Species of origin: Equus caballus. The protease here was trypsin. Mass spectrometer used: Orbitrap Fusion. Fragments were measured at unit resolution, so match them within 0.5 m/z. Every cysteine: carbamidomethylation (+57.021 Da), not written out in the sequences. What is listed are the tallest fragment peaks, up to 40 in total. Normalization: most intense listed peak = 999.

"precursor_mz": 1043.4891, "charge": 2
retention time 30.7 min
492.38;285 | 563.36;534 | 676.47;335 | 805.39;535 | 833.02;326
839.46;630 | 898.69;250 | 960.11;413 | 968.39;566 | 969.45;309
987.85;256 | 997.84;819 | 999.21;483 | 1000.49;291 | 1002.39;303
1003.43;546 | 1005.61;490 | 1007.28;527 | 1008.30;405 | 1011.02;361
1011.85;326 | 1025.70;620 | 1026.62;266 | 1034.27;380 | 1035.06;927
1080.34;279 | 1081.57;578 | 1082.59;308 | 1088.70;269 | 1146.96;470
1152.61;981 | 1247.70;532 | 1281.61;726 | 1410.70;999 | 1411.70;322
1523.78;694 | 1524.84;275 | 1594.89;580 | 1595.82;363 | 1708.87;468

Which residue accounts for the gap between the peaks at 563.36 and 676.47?
Between the peaks lies a gap of 113.11, matching leucine or isoleucine (L/I), for which the residue mass is 113.08.

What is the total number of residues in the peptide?
Residues: 19.

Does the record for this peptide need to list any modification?
Yes. Modification list: cyclisation to pyroglutamate on the N-terminus.

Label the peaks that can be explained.
492.38 [y5]; 563.36 [y6]; 676.47 [y7]; 805.39 [y8]; 839.46 [b7]; 898.69 [b16^2]; 968.39 [b8]; 969.45 [b8+i]; 987.85 [y18^2]; 1005.61 [y10]; 1034.27 [p-H2O^2]; 1081.57 [b9]; 1082.59 [b9+i]; 1152.61 [b10]; 1247.70 [y12]; 1281.61 [b11]; 1410.70 [b12]; 1411.70 [b12+i]; 1523.78 [b13]; 1524.84 [b13+i]; 1594.89 [b14]; 1595.82 [b14+i]; 1708.87 [b15]

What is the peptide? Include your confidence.
[Gln->pyro-Glu]-QAQQERDELAEEIANSSGK, firm, 99%

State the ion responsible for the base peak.
m/z: 1410.70 | Ion: b12 | Description: the first 12 residues (QAQQERDELAEE), charge 1+